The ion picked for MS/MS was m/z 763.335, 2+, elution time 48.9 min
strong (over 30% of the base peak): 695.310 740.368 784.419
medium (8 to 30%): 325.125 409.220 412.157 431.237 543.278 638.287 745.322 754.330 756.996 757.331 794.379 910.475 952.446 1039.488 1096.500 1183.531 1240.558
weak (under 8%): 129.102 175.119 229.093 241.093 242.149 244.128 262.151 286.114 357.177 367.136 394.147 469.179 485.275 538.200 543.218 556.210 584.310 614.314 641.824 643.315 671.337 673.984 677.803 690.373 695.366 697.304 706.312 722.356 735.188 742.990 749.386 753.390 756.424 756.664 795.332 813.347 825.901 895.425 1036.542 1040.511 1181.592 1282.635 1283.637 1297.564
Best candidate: GGGGGGSGSGTVGGGDSFR
Match probability: 0.99
Other possibilities: -
PTMs: none | Share of listed intensity explained: 41% | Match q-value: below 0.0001 | Precursor neutral mass: 1524.655 Da
Identified fragments: y(1) (175.119), b(4) (229.093), b(5) (286.114), b(6)-H2O (325.125), y(3) (409.220), b(7)-H2O (412.157), b(8)-H2O (469.179), b(9)-H2O (556.210), y(6) (638.287), y(16)++ (677.803), y(7) (695.310), y(17)-H2O++ (697.304), y(17)++ (706.312), p-H2O++ (754.330), y(8) (794.379), b(12)-H2O (813.347), y(9) (895.425), y(10) (952.446), y(11) (1039.488), y(12) (1096.500), y(13) (1183.531), y(14) (1240.558), y(15) (1297.564)

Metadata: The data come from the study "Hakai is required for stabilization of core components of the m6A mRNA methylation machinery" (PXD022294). Taxon: Drosophila melanogaster. Digestion: trypsin. The instrument in this experiment was Q Exactive Plus; ions were fragmented by HCD.